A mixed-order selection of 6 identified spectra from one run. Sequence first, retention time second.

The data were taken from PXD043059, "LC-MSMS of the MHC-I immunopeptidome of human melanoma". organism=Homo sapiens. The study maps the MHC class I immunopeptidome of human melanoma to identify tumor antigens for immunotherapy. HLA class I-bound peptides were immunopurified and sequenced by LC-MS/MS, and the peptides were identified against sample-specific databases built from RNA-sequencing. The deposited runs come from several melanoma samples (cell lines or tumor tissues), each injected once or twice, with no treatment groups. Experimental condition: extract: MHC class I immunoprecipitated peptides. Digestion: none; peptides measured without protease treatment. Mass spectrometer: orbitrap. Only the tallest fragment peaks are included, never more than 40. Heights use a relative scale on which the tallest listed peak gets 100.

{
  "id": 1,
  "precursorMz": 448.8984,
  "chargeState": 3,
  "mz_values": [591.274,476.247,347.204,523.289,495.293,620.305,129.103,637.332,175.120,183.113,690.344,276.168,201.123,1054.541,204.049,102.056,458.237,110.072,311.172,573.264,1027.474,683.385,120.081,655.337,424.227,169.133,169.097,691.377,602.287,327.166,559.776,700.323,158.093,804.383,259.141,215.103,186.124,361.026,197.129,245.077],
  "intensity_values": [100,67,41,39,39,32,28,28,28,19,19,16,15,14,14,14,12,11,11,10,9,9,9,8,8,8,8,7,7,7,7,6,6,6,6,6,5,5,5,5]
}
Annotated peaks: 102.06 a1, 158.09 y1-NH3, 169.13 int. PV-CO, 175.12 y1, 197.13 int. PV, 215.10 int. VD, 245.08 int. DE, 259.14 y2-NH3, 276.17 y2, 311.17 int. PVN, 327.17 b3-H2O, 347.20 y3, 458.24 y4-H2O, 476.25 y4, 523.29 b5-H2O, 573.26 y5-H2O, 591.27 y5, 637.33 b6-H2O, 655.34 b6, 690.34 y6, 804.38 y7
Proposed peptide: ESKPVNVDEATR [very strong]
Recorded at 27.9 min

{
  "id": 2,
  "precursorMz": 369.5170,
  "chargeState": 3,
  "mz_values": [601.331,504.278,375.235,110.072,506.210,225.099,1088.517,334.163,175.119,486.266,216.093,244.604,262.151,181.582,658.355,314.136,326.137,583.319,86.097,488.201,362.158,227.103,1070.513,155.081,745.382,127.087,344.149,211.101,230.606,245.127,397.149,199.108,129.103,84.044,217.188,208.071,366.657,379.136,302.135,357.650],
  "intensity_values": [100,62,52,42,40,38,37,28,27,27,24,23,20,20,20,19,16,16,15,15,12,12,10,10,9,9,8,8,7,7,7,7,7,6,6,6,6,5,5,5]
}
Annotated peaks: 84.04 E-H2O immonium, 86.10 L/I immonium, 110.07 H immonium, 127.09 int. GP-CO, 155.08 int. GP, 175.12 y1, 181.58 b3++, 199.11 int. PE-CO, 216.09 b4-H2O++, 225.10 b2, 227.10 int. PE, 244.60 b5-H2O++, 245.13 y2-NH3, 262.15 y2, 302.14 b6++, 334.16 a3, 344.15 b3-H2O, 357.65 b7-H2O++, 362.16 b3, 366.66 b7++, 375.24 y3, 486.27 y4-H2O, 488.20 b5-H2O, 504.28 y4, 506.21 b5, 583.32 y5-H2O, 601.33 y5, 658.36 y6, 745.38 y7
Proposed peptide: HSHSGPEISR [very strong]
Recorded at 15.7 min

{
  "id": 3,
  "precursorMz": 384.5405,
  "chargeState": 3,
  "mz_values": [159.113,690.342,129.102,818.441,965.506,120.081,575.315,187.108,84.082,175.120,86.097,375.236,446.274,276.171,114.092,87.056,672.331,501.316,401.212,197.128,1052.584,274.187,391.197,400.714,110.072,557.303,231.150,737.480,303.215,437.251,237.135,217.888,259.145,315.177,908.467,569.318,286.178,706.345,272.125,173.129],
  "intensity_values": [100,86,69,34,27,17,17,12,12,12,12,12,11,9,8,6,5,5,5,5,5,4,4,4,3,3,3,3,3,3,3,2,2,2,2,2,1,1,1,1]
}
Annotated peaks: 84.08 K-NH3 immonium, 120.08 F immonium, 159.11 a2, 175.12 y1, 187.11 b2, 274.19 y2, 276.17 int. FK, 375.24 y3, 391.20 int. FKD, 400.71 y7-H2O++, 401.21 y7-NH3++, 446.27 y4, 557.30 y5-H2O, 575.32 y5, 672.33 y6-H2O, 690.34 y6, 706.35 b6, 818.44 y7, 965.51 y8
Proposed peptide: SVFKDEATVR [very strong]
Recorded at 36.2 min

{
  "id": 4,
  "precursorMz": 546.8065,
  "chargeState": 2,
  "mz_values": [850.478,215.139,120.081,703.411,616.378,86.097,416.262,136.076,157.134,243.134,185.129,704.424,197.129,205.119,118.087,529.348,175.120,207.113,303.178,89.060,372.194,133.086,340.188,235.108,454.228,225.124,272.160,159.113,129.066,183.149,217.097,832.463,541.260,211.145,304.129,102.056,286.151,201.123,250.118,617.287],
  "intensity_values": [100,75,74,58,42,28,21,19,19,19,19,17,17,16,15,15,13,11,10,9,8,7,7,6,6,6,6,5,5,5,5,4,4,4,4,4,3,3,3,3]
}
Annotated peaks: 86.10 L/I immonium, 102.06 a1, 120.08 F immonium, 175.12 y1, 201.12 int. SL, 207.11 int. FS-CO, 215.14 a2, 217.10 int. FS-H2O, 225.12 b2-H2O, 235.11 int. FS, 243.13 b2, 286.15 y2-NH3, 303.18 y2, 372.19 b3-H2O, 416.26 y3, 529.35 y4, 616.38 y5, 703.41 y6, 832.46 y7-H2O, 850.48 y7
Proposed peptide: EIFSSLLQR [very strong]
Recorded at 77.2 min

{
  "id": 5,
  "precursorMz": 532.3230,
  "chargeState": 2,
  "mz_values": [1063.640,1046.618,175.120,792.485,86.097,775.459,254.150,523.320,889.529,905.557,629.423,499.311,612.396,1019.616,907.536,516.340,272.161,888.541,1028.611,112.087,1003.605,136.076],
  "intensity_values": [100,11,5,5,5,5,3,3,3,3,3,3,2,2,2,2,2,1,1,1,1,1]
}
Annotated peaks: 86.10 L/I immonium, 112.09 R-NH3 immonium, 136.08 Y immonium, 175.12 y1, 254.15 b3-H2O, 272.16 b3, 499.31 y4-NH3, 516.34 y4, 523.32 prec-H2O++, 612.40 y5-NH3, 629.42 y5, 775.46 y6-NH3, 792.49 y6, 888.54 y7-NH3, 889.53 b8, 1063.64 prec
Proposed peptide: GTIYIGKRR [very strong]
Recorded at 24.4 min

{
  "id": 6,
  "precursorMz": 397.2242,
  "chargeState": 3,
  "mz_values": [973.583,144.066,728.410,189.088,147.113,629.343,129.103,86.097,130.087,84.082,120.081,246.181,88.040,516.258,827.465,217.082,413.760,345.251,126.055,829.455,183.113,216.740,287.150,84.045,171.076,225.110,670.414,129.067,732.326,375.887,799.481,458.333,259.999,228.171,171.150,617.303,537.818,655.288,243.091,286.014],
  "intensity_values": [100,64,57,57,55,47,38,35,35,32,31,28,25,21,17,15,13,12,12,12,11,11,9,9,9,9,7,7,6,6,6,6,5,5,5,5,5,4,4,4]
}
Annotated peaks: 84.08 K-NH3 immonium, 86.10 L/I immonium, 88.04 a1, 120.08 F immonium, 129.10 y1-H2O, 130.09 y1-NH3, 147.11 y1, 189.09 a2, 217.08 b2, 228.17 y2-H2O, 246.18 y2, 345.25 y3, 413.76 y7++, 458.33 y4, 516.26 int. FRPD, 537.82 y9++, 617.30 b5, 670.41 y6, 732.33 b6, 973.58 y8
Proposed peptide: DTFRPDIVVK [very strong]
Recorded at 57.8 min